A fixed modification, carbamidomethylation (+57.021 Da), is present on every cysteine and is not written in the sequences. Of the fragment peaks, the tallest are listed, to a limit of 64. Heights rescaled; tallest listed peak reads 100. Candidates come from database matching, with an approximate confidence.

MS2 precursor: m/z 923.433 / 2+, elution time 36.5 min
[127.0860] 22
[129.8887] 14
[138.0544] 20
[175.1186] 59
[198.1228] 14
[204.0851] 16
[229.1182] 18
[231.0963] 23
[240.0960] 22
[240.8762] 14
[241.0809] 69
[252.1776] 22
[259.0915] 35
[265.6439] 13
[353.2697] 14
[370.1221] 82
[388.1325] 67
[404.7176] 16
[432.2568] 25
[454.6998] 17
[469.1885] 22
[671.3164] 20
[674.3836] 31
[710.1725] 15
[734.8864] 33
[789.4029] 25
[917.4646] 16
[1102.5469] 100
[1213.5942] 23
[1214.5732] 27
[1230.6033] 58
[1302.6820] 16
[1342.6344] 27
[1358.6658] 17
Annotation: {"y1": 175.1186, "y3": 432.2568, "y5": 674.3836, "y6": 789.4029, "y7": 917.4646, "y9": 1102.5469, "y10": 1230.6033, "y11": 1358.6658, "b2": 259.0915, "b3": 388.1325, "y10-NH3": 1213.5942, "y11-NH3++": 671.3164, "b2-H2O": 241.0809, "b3-H2O": 370.1221, "b4-H2O": 469.1885, "a2": 231.0963, "int. EV": 229.1182}
Call: EEEVQQGQQDLEKER with an M+1 precursor
Certainty: 90%
Alternatives: n/a
Molecular formula: C74H121N23O32
Monoisotopic mass: 1843.8548 Da
Intensity explained: 68%
Bonds covered: 10 of 14
Taxon: Homo sapiens
Observed mass: 1844.851 Da (M+1 peak)
Order not fixed by the main ion series: G7-Q8, L11-E12, K13-E14

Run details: The specimen is from Homo sapiens. The sample: strain: HEK293; material: NOX4 co-immunoprecipitate from cell lysate; treatment: bait: anti-NOX4 antibody; mixed: NOX4 overexpressing versus control HEK293 cells; fraction: gel slice 08. Proteolysis: trypsin. Peptides were fragmented with HCD.